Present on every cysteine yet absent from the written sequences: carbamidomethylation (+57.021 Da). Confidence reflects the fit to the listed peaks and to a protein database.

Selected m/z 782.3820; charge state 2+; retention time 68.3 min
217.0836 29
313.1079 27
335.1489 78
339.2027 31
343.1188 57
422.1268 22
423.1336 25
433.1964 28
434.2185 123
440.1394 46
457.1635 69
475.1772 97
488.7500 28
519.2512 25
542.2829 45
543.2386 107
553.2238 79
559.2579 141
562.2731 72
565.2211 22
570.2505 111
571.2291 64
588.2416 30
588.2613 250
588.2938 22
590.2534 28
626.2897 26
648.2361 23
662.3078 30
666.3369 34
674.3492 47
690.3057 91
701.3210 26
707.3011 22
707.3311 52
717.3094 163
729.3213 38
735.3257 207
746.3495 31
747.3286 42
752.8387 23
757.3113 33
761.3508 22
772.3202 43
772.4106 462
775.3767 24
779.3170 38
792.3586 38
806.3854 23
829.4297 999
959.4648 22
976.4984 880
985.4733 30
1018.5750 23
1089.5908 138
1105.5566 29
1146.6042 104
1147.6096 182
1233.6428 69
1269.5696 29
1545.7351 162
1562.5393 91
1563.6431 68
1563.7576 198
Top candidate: DTNSGLFGPIQVCR, probability 0.99
Calculated mass: 1562.7511 Da
Bonds covered: 10 of 13
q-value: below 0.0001
Observed mass: 1562.749 Da
Peak annotations:
y2: 335.1489
y3: 434.2185
y4: 562.2731
y6: 772.4106
y7: 829.4297
y8: 976.4984
y8++: 488.7500
y9: 1089.5908
y10: 1146.6042
y11: 1233.6428
y12++: 674.3492
b2: 217.0836
b5: 475.1772
b6: 588.2613
b7: 735.3257
b8: 792.3586
y8-NH3: 959.4648
b5-H2O: 457.1635
b6-H2O: 570.2505
b6-NH3: 571.2291
b7-H2O: 717.3094
b10-NH3: 985.4733
a7: 707.3311
p: 1563.7576
int PIQ: 339.2027

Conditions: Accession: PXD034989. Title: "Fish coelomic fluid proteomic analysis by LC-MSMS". The protease here was trypsin. Data acquired on timsTOF Pro.